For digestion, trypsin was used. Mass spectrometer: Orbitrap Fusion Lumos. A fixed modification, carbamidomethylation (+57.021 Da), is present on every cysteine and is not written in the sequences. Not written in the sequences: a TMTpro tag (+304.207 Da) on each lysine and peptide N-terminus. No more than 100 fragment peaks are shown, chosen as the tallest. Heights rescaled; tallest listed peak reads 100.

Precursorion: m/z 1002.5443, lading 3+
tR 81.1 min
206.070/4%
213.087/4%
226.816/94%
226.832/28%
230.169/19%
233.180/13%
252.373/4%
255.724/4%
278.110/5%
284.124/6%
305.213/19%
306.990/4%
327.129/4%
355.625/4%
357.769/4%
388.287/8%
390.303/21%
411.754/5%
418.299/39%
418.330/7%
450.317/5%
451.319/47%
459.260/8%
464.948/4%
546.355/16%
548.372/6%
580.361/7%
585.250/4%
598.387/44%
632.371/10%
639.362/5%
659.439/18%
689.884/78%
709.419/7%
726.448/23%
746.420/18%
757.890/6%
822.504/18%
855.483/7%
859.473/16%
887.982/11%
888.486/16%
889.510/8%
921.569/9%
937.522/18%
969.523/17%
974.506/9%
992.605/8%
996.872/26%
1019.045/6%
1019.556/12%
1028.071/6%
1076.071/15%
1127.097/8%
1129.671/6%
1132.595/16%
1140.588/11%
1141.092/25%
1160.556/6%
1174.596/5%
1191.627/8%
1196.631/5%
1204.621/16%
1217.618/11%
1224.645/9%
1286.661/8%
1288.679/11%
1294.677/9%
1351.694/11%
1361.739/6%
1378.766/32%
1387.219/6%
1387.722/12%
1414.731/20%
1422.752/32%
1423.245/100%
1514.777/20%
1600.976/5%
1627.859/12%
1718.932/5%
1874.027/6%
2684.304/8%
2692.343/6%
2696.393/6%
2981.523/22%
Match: IQLYVARDDLPEGVYNEQFK (prob. 0.99)
Modified residues: only the fixed ones; Chemical formula: C125[13C]14H215N29[15N]4O40; Order taken from the database: R7-D8, P11-E12
Fragment annotation: 284.124 is int(PEG), 305.213 is whole tag, 390.303 is a1, 418.299 is b1, 451.319 is y1, 546.355 is b2, 598.387 is y2, 632.371 is b8 2+, 659.439 is b3, 689.884 is b9 2+, 709.419 is y3-NH3, 726.448 is y3, 746.420 is b10 2+, 757.890 is y10 2+, 822.504 is b4, 855.483 is y4, 859.473 is b12 2+, 887.982 is b13 2+, 888.486 is b13 2+ iso1, 921.569 is b5, 937.522 is b14 2+, 969.523 is y5, 992.605 is b6, 996.872 is precursor-NH3 3+, 1019.045 is b15 2+, 1076.071 is b16 2+, 1132.595 is y6, 1140.588 is b17 2+, 1141.092 is b17 2+ iso1, 1204.621 is b18 2+, 1288.679 is y8, 1294.677 is y19 2+, 1361.739 is b9-NH3, 1378.766 is b9, 1514.777 is y10, 1627.859 is y11, 1874.027 is b14